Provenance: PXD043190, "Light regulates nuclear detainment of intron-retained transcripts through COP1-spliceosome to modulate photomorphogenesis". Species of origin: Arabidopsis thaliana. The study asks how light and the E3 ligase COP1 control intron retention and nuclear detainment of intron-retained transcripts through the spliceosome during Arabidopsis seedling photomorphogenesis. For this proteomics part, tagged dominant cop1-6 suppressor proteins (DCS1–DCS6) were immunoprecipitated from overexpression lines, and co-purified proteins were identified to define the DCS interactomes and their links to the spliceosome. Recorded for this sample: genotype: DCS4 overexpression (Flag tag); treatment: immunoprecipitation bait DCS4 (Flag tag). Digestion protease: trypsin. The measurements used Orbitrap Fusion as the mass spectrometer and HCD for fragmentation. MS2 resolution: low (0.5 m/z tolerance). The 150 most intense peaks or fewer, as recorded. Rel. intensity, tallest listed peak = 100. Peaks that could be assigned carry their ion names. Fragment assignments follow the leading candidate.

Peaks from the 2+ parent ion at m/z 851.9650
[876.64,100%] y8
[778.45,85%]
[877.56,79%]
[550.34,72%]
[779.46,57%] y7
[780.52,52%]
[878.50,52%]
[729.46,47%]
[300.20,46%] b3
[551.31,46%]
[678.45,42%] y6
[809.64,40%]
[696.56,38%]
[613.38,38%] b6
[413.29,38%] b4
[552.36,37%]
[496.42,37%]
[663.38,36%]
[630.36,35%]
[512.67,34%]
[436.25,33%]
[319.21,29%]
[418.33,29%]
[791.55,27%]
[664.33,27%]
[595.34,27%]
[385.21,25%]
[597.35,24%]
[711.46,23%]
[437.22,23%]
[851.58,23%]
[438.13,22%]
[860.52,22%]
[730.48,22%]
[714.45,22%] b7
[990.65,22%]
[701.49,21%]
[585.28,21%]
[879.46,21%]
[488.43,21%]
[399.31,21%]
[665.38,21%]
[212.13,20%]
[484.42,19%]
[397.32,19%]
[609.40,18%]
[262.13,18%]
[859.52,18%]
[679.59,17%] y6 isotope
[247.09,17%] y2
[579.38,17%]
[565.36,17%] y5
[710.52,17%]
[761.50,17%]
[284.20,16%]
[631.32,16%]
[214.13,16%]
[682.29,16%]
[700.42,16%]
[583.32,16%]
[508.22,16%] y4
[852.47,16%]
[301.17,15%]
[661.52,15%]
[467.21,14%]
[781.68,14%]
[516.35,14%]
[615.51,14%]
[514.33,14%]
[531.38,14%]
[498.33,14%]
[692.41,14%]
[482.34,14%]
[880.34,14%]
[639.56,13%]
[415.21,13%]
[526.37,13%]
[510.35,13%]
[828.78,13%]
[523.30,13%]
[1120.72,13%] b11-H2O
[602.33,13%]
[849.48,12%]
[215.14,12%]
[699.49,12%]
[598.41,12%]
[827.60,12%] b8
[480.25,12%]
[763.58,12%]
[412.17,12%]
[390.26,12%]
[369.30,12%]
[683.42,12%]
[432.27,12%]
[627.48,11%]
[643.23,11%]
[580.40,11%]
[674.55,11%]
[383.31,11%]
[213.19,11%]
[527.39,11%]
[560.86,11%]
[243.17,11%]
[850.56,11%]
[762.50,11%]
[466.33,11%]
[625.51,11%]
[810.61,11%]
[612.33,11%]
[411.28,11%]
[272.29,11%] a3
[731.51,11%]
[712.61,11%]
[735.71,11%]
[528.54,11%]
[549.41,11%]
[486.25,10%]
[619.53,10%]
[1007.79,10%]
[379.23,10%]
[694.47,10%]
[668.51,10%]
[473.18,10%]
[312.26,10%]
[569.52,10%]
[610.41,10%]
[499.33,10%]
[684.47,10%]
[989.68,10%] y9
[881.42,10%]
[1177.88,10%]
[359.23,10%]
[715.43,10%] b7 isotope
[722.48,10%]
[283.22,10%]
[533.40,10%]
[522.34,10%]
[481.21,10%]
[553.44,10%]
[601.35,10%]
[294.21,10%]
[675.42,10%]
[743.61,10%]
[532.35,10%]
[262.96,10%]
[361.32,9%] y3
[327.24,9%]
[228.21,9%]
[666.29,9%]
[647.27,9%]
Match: LGEIVTTIPTIGFNVE
Assignment confidence: 99%
Modified residues: none
Mass error: -2.0 ppm
Matched intensity: 17%
Backbone bonds with an ion: 11 of 15
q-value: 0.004
Precursor neutral mass: 1701.915 Da
Specificity: one end was not made by the enzyme
Residues whose order the peaks leave open: L1-E3, V5-T6, V15-E16